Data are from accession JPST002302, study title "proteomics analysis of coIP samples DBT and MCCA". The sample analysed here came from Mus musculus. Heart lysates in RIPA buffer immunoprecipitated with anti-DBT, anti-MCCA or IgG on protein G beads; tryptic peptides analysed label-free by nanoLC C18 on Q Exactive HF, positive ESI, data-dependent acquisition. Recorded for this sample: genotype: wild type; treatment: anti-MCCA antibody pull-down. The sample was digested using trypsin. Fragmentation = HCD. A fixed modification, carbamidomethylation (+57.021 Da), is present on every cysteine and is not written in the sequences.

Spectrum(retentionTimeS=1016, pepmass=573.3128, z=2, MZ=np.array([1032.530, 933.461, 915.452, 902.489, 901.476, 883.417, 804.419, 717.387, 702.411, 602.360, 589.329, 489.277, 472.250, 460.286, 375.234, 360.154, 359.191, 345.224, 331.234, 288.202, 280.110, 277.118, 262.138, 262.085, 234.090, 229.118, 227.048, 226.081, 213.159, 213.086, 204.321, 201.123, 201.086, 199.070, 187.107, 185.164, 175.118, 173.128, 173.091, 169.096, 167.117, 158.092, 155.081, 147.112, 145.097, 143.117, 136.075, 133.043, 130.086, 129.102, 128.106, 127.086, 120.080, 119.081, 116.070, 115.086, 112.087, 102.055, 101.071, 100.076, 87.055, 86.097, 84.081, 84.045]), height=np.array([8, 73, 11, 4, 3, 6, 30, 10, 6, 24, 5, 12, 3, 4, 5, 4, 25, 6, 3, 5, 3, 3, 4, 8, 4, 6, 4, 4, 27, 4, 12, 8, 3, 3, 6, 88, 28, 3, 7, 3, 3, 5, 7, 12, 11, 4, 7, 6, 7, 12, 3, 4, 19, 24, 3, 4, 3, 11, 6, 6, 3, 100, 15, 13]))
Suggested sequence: LVESDINSLR, probability 50% / LVESDINSIR, probability 50%
I/L variants: identical fragment masses.
Precursor neutral mass: 1144.611 Da
Matched peaks for the leading candidate:
84.045  E-H2O immonium
86.097  L/I immonium
87.055  N immonium
102.055  E immonium
112.087  R-NH3 immonium
158.092  y1-NH3
173.128  int(SL-CO)
175.118  y1
185.164  a2
201.123  int(SL)
213.159  b2
229.118  int(VE)
288.202  y2
375.234  y3
472.250  y4-NH3
489.277  y4
602.360  y5
717.387  y6
804.419  y7
915.452  y8-H2O
933.461  y8
1032.530  y9